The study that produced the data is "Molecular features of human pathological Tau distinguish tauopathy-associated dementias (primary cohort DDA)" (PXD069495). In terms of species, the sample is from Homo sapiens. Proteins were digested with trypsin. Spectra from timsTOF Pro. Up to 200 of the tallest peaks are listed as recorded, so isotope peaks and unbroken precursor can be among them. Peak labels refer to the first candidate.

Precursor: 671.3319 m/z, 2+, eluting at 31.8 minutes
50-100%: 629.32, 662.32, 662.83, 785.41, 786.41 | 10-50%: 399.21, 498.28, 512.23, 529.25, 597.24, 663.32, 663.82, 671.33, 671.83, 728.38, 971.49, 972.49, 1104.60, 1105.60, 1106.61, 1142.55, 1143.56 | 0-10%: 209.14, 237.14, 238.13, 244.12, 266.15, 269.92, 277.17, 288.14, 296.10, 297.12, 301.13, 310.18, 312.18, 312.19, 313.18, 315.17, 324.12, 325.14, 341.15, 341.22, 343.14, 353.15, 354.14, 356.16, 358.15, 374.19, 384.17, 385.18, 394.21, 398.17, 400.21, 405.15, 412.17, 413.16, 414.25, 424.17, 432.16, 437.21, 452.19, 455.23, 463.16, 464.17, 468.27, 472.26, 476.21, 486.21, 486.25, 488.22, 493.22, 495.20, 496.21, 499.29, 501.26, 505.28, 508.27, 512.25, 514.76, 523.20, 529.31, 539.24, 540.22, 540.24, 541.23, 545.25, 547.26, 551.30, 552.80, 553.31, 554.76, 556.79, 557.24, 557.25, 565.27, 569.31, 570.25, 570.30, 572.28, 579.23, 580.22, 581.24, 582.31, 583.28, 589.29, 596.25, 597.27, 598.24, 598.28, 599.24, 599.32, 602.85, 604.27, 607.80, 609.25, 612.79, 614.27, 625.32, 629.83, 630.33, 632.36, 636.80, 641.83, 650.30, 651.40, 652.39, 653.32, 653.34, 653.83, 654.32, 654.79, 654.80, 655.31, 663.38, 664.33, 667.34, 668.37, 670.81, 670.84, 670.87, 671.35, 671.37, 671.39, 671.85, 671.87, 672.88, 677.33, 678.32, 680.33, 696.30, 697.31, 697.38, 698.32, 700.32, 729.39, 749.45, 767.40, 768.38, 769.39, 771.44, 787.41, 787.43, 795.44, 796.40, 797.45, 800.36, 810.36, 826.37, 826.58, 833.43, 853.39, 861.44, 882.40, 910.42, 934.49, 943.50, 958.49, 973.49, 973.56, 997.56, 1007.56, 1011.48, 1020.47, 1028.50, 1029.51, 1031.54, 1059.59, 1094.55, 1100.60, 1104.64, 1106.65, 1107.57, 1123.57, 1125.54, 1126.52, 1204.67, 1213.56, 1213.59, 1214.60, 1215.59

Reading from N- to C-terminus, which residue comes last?
The residue is arginine (R).

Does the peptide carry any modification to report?
Modifications to report: none.

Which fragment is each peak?
* 288.14 = int. GVM
* 297.12 = b3-NH3
* 312.18 = y2
* 354.14 = b4-NH3
* 358.15 = int. NGW
* 399.21 = y3
* 400.21 = y3 13C
* 486.25 = y8++
* 498.28 = y4
* 499.29 = y4 13C
* 514.76 = y9++
* 529.25 = a5
* 539.24 = b5-H2O
* 540.22 = b5-NH3
* 541.23 = b5-NH3 13C
* 557.24 = b5
* 596.25 = b6-H2O
* 597.24 = b6-NH3
* 598.24 = b6-NH3 13C
* 598.28 = y11-H2O++
* 614.27 = b6
* 629.32 = y5
* 630.33 = y5 13C
* 662.32 = precursor-H2O++
* 662.83 = precursor-NH3++
* 663.32 = precursor-NH3++ 13C
* 671.33 = precursor++
* 696.30 = b7-NH3
* 728.38 = y6
* 729.39 = y6 13C
* 767.40 = y7-H2O
* 768.38 = y7-NH3
* 769.39 = y7-NH3 13C
* 785.41 = y7
* 786.41 = y7 13C
* 787.41 = y7 13C2
* 826.37 = b8-H2O
* 971.49 = y8
* 972.49 = y8 13C
* 973.49 = y8 13C2
* 1011.48 = y9-NH3
* 1028.50 = y9
* 1029.51 = y9 13C
* 1125.54 = y10-NH3
* 1142.55 = y10
* 1143.56 = y10 13C
* 1213.59 = y11

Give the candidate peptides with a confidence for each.
1. QANGWGVMVSHR (almost certain, 99%)